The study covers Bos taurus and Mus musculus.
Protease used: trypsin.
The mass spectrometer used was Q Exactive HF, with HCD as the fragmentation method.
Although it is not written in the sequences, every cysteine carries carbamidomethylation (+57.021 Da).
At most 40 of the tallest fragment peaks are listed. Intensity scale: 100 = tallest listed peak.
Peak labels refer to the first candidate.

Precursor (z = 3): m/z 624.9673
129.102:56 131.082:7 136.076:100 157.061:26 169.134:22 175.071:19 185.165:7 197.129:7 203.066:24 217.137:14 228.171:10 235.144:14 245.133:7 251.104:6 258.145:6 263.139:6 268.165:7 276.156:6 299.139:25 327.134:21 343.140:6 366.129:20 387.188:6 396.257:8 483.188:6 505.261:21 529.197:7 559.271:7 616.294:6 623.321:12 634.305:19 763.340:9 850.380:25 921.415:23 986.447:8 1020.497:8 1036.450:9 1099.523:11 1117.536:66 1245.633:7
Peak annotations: 276.156 = y2 +EK, 505.261 = y4 +TQ, 634.305 = y5 +E, 850.380 = y7 +SE, 921.415 = y8 +A, 1117.536 = y10 +PV, 559.271 = y10++, 1245.633 = y11 +K, 623.321 = y11++, 203.066 = b2 +SD, 366.129 = b3 +Y, 529.197 = b4 +Y, 129.102 = y1-H2O, 258.145 = y2-H2O, 387.188 = y3-NH3, 616.294 = y5-H2O, 1099.523 = y10-H2O, 175.071 = a2, 169.134 = internal PV-CO, 197.129 = internal PV, 228.171 = internal VK, 235.144 = internal YV-CO, 263.139 = internal YV, 268.165 = internal PVA, 299.139 = internal YY-CO, 327.134 = internal YY, 396.257 = internal KPVA, 136.076 = immonium Y
Shortlist:
* SDYYVKPVASEETQEK - confident
Molecular formula: C82H125N19O31
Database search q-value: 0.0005
Residues whose order the peaks leave open: S1-D2, P7-V8, S10-E11, T13-Q14, E15-K16